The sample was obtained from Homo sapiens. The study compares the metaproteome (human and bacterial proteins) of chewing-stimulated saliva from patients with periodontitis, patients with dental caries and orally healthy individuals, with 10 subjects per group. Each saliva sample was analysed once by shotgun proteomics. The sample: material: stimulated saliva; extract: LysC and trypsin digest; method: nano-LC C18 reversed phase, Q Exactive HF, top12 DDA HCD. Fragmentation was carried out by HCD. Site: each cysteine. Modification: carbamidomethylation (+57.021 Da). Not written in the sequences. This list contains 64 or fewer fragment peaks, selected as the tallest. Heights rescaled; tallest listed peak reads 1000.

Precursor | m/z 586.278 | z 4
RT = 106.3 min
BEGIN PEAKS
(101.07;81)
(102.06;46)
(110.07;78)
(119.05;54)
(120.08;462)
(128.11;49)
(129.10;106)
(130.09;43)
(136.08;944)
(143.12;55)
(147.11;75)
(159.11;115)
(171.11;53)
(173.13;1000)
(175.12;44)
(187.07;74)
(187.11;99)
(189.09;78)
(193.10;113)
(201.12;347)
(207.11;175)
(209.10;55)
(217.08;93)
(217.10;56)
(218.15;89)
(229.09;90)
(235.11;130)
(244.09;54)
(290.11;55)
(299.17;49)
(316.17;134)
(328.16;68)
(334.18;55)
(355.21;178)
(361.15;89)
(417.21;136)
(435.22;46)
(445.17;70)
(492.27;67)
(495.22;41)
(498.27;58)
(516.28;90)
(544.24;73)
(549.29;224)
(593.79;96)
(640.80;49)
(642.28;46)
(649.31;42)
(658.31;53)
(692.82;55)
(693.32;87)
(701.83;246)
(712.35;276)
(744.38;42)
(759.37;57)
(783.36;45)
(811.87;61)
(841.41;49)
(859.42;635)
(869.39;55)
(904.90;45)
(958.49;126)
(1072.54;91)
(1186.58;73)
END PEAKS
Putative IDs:
  TVFSVADGYSENNVFYGHHAK (confidence 99%)
Elemental formula: C106H148N28O33; Intensity explained: 89%; Protein: WD repeat-containing protein 1 (WDR1, O75083); Location: 514-534; Taxon: Homo sapiens
Fragment assignments: immonium E 102.06, immonium H 110.07, immonium F 120.08, y1-H2O 129.10, y1-NH3 130.09, immonium Y 136.08, VA-CO internal 143.12, y1 147.11, SV-CO internal 159.11, VA internal 171.11, a2 173.13, AD internal 187.07, SV internal 187.11, SE-CO internal 189.09, b2 201.12, FS-CO internal 207.11, HA internal 209.10, SE internal 217.08, FS-H2O internal 217.10, y2 218.15, NN internal 229.09, FS internal 235.11, EN internal 244.09, VFS-H2O internal 316.17, NNV internal 328.16, VFS internal 334.18, y3 355.21, b4-H2O 417.21, b4 435.22, SENN internal 445.17, y4 492.27, b5-H2O 516.28, y5 549.29, y10++ 593.79, y11-H2O++ 649.31, y11++ 658.31, y12-H2O++ 692.82, y12-NH3++ 693.32, y12++ 701.83, y6 712.35, b8-H2O 759.37, y13++ 783.36, y14++ 811.87, y7 859.42, y15++ 869.39, y16++ 904.90, y8 958.49, y9 1072.54, y10 1186.58